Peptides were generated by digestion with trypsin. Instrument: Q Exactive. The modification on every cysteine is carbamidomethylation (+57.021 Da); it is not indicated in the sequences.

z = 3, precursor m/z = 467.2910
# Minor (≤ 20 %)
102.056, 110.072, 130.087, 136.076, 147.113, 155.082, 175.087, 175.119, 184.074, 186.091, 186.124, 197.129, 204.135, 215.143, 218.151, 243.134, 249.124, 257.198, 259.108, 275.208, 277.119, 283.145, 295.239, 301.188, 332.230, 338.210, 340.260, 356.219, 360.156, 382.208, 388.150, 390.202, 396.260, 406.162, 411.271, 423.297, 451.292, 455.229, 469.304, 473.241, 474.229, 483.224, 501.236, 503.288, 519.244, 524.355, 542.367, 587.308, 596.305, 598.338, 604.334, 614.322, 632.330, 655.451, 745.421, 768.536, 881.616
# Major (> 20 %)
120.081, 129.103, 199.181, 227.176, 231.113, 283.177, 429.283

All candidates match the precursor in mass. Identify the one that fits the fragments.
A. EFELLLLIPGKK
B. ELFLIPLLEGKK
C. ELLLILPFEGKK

Chosen: A (EFELLLLIPGKK). Matching b and y ions: 14 for A, 6 for B and 6 for C.

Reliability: very high
Matched peaks: 429.283: y(4), 129.103: y(1)-H2O, 120.081: immonium F, 283.177: internal PGK, 199.181: internal LL-CO, 227.176: internal LL, 501.236: b(4)-H2O, 186.124: internal GK, 388.150: b(3)-H2O, 215.143: y(4)++, 655.451: y(6), 102.056: a(1), 243.134: internal EL, 542.367: y(5), 259.108: b(2)-H2O, 768.536: y(7), 332.230: y(3), 147.113: y(1), 275.208: y(2), 249.124: a(2), 632.330: b(5), 614.322: b(5)-H2O, 340.260: internal LLL, 519.244: b(4), 356.219: internal ELL, 277.119: b(2), 411.271: y(4)-H2O, 406.162: b(3), 390.202: internal FEL, 338.210: internal ELL-H2O, 130.087: y(1)-NH3, 155.082: internal PG, 469.304: internal ELLL, 745.421: b(6), 881.616: y(8), 604.334: a(5), 257.198: y(2)-H2O, 396.260: internal IPGK, 503.288: internal FELL